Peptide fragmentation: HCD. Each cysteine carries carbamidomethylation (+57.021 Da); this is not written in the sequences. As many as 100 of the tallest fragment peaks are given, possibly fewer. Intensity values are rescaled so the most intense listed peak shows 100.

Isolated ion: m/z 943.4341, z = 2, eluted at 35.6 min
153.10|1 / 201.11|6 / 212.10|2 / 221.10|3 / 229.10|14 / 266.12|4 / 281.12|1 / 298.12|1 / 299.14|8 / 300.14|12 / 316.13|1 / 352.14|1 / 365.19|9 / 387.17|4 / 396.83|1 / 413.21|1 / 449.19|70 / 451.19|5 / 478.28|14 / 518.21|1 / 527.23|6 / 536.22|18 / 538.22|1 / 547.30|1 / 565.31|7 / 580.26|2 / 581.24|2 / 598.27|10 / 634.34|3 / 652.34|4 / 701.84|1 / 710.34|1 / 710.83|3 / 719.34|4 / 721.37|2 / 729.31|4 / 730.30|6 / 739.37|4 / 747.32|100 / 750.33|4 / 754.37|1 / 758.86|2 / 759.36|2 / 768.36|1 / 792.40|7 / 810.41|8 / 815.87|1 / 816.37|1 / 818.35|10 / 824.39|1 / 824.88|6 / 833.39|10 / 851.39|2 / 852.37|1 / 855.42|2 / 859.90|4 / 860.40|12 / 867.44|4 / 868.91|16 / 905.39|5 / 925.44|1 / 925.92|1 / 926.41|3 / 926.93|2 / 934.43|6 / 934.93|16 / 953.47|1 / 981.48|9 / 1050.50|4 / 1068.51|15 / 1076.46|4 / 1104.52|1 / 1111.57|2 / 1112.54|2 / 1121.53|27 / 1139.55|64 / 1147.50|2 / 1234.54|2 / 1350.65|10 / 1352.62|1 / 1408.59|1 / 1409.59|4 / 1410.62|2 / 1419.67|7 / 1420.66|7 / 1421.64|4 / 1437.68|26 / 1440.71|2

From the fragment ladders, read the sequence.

The precursor's neutral mass is 1884.854 Da, given m/z 943.4341 and charge 2+.

y ladder as read from the C-terminus, with water plus a proton (19.018) as the base:
y2 221.10: +202.08 = possibly A + M, or T + T
y3 352.14: +131.04 = M
y4 449.19: +97.05 = P
y5 536.22: +87.03 = S
y7 747.32: +211.10 = possibly N + P
y8 818.35: +71.03 = A
y9 905.39: +87.04 = S
y11 1076.46: +171.07 = possibly G + N
y12 1147.50: +71.04 = A
y13 1234.54: +87.04 = S
y15 1408.59: +174.05 = perhaps S + S
From the last y ion to the whole peptide (MH+): 477.27 = residues left unassigned

Start at 1.007 (a proton) and follow the b series from the N-terminus:
b? 266.12: +265.11 = possibly H + Q
b? 365.19: +99.07 = V
b? 478.28: +113.09 = L/I
b? 565.31: +87.03 = S
b? 652.34: +87.03 = S
b? 739.37: +87.03 = S
b? 810.41: +71.04 = A
b? 867.44: +57.03 = G
b? 981.48: +114.04 = N
b? 1068.51: +87.03 = S
b? 1139.55: +71.04 = A
b? 1350.65: +211.10 = possibly N + P
b? 1437.68: +87.03 = S

So far the sequence reads <265.11>VLSSSAGNSA<211.10>SPM<202.08>, with masses in place of the unread parts. Any L could be I.

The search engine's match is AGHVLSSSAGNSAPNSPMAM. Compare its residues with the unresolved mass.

- AGH: calculated 265.117, observed 265.11
- PN: calculated 211.096, observed 211.10
- AM: calculated 202.078, observed 202.08
Peptide mass: 1884.846 Da (calculated).

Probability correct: 99%
Fragment matches: int(PM-CO) (201.11) | int(PN) (212.10) | y2 (221.10) | int(PM) (229.10) | b3 (266.12) | int(PNS-H2O) (281.12) | int(PNS) (299.14) | int(PMA) (300.14) | y3 (352.14) | b4 (365.19) | int(SPMA) (387.17) | y4 (449.19) | b5 (478.28) | y5-H2O (518.21) | int(PNSPM) (527.23) | y5 (536.22) | b6-H2O (547.30) | b6 (565.31) | int(PNSPMA) (598.27) | b7-H2O (634.34) | b7 (652.34) | b16-H2O^2 (710.34) | b16-NH3^2 (710.83) | b16^2 (719.34) | b8-H2O (721.37) | y7-H2O (729.31) | y7-NH3 (730.30) | b8 (739.37) | y7 (747.32) | b17-H2O^2 (758.86) | b17-NH3^2 (759.36) | b9-H2O (792.40) | b9 (810.41) | y8 (818.35) | b18-H2O^2 (824.39) | b18-NH3^2 (824.88) | b18^2 (833.39) | b19-H2O^2 (859.90) | b19-NH3^2 (860.40) | b10 (867.44) | b19^2 (868.91) | y9 (905.39) | prec-H2O^2 (934.43) | prec-NH3^2 (934.93) | b11 (981.48) | b12-H2O (1050.50) | b12 (1068.51) | y11 (1076.46) | b13-H2O (1121.53) | b13 (1139.55) | y12 (1147.50) | y13 (1234.54) | b15 (1350.65) | y15 (1408.59) | b16-H2O (1419.67) | b16-NH3 (1420.66) | b16 (1437.68)